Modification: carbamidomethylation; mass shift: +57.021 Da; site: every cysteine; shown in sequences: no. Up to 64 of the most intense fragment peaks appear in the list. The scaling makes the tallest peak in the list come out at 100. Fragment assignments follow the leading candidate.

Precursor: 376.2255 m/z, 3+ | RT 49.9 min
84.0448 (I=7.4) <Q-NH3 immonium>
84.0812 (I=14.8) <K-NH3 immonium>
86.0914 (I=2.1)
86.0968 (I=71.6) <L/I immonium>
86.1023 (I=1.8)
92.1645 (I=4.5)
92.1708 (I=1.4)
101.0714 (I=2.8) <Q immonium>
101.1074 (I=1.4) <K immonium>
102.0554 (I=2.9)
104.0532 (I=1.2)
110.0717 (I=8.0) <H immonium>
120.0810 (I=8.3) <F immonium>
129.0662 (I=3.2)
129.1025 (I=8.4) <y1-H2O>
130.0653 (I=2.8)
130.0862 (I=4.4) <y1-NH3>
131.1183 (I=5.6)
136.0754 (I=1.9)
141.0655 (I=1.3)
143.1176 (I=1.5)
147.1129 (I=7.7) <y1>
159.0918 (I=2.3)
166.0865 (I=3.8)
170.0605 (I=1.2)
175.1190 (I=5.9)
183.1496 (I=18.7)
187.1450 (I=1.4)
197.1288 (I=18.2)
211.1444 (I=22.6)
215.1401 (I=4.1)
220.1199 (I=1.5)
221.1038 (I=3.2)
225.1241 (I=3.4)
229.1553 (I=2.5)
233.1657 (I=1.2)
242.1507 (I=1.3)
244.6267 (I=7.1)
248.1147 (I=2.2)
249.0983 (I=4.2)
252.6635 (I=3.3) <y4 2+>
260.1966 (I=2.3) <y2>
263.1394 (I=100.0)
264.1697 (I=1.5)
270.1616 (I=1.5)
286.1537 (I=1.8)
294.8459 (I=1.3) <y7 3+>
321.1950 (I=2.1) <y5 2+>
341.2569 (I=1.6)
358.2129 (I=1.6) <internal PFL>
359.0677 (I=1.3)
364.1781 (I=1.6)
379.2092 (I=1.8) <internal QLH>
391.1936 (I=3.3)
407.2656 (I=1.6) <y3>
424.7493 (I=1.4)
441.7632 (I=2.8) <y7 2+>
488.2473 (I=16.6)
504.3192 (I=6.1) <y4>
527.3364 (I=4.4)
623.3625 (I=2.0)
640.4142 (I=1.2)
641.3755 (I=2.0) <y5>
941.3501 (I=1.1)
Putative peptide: FPQLHPFLK - strong
Mods: none; Molecular formula: C57H83N13O11; Calculated mass: 1125.6335 Da; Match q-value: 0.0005; From protein: Vomeronasal 2, receptor 82 (Vmn2r82, A0A3B2WCJ4); Organism: Mus musculus; Order not shown by the fragments: F1-P2, Q3-L4

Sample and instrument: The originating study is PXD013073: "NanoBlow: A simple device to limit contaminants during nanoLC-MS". Derived from Mus musculus. Recorded for this sample: material: brain tryptic digest; dose: 100 ng peptide injected. The enzyme used for digestion was trypsin. Precursors were fragmented using HCD; instrument: Q Exactive.